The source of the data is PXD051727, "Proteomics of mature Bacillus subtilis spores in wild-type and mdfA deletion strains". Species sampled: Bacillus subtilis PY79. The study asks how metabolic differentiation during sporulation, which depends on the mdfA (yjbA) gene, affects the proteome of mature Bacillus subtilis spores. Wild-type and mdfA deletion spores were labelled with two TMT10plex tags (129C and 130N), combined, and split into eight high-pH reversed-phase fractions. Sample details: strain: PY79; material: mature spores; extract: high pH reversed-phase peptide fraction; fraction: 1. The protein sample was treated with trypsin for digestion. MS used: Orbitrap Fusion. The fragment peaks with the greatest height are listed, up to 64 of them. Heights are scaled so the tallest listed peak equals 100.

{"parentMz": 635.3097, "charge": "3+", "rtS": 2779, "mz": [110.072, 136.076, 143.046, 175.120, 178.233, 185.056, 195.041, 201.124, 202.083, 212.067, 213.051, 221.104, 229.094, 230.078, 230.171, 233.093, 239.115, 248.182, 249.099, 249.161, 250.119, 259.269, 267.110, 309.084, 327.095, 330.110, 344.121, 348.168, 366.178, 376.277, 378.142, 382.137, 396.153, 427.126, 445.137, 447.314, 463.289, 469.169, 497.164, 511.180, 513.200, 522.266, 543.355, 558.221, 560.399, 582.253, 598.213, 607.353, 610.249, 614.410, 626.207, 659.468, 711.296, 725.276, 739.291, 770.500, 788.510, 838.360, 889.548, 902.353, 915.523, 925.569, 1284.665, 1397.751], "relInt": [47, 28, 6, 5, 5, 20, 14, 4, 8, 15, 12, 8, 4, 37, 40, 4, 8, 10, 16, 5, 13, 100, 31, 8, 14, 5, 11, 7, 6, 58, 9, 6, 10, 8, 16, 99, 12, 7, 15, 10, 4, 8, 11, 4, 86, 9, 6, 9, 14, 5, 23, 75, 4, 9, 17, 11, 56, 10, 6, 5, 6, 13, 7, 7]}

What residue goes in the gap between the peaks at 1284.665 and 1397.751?
The gap equals 113.086 and corresponds to leucine or isoleucine (L/I), which has a residue mass of 113.084.

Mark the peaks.
m/z 376.28: y1
m/z 447.31: y2
m/z 560.40: y3
m/z 659.47: y4
m/z 788.51: y5
m/z 925.57: y6
m/z 463.29: y6++
m/z 1284.67: y9
m/z 1397.75: y10
m/z 230.08: b2
m/z 344.12: b3
m/z 770.50: y5-H2O
m/z 212.07: b2-H2O
m/z 213.05: b2-NH3
m/z 327.10: b3-NH3
m/z 202.08: a2
m/z 229.09: internal-NN
m/z 239.12: internal-EH-CO
m/z 249.10: internal-EH-H2O
m/z 267.11: internal-EH
m/z 348.17: internal-HEV-H2O
m/z 366.18: internal-HEV
m/z 378.14: internal-EHE-H2O
m/z 382.14: internal-DEH
m/z 396.15: internal-EHE
m/z 497.16: internal-DDEH
m/z 511.18: internal-DEHE
m/z 110.07: imm(H)
m/z 136.08: imm(Y)
m/z 230.17: intact tag

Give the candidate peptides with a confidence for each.
DNNYLDDEHEVIAK[+229.1629]
P(correct): 99%

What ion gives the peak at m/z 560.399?
The peak at m/z 560.399 comes from y3, that is, the last 3 residues (IAK), charge 1+.

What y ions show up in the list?
y1, y2, y3, y4, y5, y6, y9 and y10.

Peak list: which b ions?
b2 and b3.